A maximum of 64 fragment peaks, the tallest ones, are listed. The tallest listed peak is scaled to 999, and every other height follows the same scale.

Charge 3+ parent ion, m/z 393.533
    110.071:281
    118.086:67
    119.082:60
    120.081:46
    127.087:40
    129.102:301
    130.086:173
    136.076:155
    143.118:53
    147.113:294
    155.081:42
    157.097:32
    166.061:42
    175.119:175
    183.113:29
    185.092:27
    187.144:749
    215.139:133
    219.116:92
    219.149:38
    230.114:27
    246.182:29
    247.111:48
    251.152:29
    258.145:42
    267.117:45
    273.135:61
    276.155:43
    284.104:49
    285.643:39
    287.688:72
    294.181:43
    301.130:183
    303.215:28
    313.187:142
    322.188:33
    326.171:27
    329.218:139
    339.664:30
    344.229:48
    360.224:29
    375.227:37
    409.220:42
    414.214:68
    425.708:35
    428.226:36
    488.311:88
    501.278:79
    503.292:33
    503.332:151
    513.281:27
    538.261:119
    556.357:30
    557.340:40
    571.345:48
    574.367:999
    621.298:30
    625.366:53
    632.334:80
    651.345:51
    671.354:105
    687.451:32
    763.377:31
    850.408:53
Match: TQVSMEEARK 90%
Modifications: none; Elemental formula: C47H83N15O18S; Monoisotopic mass: 1177.5761 Da; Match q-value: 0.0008; Measured neutral mass: 1177.577 Da; Stretches of unproven order: T1-Q2, E7-A8
Fragment annotation: 129.102 (y1-H2O+) | 130.086 (y1-NH3+) | 147.113 (y1+) | 230.114 (b2+) | 303.215 (y2+) | 425.708 (y7++) | 503.292 (y4+) | 632.334 (y5+) | 763.377 (y6+) | 850.408 (y7+)

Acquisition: Cleavage enzyme: trypsin. The mass spectrometer used was Orbitrap Exploris 480, with HCD as the fragmentation method.